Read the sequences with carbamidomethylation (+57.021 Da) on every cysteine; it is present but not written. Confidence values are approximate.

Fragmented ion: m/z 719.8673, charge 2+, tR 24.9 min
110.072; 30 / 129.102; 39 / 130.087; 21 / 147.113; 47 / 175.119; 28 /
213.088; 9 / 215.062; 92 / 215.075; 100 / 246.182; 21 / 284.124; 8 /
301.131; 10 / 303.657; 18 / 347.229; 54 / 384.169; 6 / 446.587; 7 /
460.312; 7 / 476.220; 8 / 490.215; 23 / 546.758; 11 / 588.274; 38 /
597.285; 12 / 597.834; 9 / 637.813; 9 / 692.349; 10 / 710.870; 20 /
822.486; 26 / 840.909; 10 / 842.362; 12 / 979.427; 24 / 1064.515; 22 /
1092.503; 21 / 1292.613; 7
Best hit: EDSQ(deam)RPGAHLTVK
ID confidence: very likely, 95%
Mods: deamidation on Q4
Elemental formula: C60H99N19O22
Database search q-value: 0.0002
Order taken from the database: E1-D2, S3-R5, P6-A8
Matched peaks:
- imm(H), 110.072
- y1-H2O, 129.102
- y1-NH3, 130.087
- y1, 147.113
- y2, 246.182
- y3, 347.229
- y4, 460.312
- b9++, 490.215
- b10++, 546.758
- b11-H2O++, 588.274
- b11++, 597.285
- y11++, 597.834
- b12-H2O++, 637.813
- precursor-H2O++, 710.870
- y8, 822.486
- b8, 842.362
- b9, 979.427
- a10, 1064.515
- b10, 1092.503
- b12, 1292.613

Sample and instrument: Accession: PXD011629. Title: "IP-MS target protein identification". Recorded for this sample: material: SDS-PAGE gel band of immunoprecipitate; treatment: immunoprecipitation with monoclonal antibody; extract: antibody pull-down, in-gel digest. Digested with trypsin. Tandem mass spectra were obtained by HCD.